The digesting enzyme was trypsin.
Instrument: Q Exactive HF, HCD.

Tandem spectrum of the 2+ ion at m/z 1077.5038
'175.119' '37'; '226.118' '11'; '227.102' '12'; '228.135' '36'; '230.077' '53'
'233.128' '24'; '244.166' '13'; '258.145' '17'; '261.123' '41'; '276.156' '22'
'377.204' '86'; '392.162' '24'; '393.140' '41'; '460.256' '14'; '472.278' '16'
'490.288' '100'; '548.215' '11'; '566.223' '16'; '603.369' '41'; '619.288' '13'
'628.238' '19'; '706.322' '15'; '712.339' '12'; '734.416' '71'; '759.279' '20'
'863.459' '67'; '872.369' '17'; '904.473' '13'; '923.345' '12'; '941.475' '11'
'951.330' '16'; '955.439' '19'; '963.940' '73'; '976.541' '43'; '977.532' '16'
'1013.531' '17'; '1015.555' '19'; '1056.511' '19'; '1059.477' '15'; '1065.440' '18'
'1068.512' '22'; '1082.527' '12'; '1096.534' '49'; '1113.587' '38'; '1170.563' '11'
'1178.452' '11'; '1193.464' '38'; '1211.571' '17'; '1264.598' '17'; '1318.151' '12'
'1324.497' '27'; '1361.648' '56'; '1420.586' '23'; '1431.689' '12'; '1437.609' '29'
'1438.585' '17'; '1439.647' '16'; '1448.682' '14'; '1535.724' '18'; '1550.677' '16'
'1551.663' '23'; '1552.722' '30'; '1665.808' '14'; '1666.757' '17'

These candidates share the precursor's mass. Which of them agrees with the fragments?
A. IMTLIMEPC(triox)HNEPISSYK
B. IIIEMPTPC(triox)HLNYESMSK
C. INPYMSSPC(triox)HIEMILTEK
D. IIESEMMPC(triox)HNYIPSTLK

Answer: C
Per candidate, the matched b and y ions number 1 for A, 0 for B, 19 for C and 0 for D.

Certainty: 90%
Explained peaks: y2 = 276.156, y3 = 377.204, y4 = 490.288, y5 = 603.369, y6 = 734.416, y7 = 863.459, y8 = 976.541, y9 = 1113.587, y10 = 1264.598, y11 = 1361.648, y12 = 1448.682, y13 = 1535.724, y14 = 1666.757, y16++ = 963.940, b2 = 228.135, b5 = 619.288, b6 = 706.322, b10 = 1178.452, b12 = 1420.586, y2-H2O = 258.145, y4-H2O = 472.278, y16-NH3++ = 955.439, precursor-H2O++ = 1068.512, internal PY-CO = 233.128, internal PY = 261.123, internal PYM = 392.162, internal PC(triox)HIE = 628.238, internal PC(triox)HIEM = 759.279